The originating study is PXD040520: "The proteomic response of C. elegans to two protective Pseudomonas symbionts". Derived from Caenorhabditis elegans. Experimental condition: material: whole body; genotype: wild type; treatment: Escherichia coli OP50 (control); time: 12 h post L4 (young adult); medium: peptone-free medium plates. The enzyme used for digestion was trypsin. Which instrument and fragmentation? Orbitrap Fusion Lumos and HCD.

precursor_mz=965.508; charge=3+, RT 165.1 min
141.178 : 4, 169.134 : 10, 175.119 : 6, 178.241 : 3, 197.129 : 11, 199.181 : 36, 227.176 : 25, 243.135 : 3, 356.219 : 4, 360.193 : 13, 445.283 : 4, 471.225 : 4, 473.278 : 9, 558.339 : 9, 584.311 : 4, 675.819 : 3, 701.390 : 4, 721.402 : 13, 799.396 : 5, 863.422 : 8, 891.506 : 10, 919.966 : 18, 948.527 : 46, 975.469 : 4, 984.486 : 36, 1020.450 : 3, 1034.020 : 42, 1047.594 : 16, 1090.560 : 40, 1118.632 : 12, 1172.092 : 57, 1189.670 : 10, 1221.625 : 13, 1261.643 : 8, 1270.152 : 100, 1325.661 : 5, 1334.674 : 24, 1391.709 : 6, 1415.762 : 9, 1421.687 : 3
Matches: none found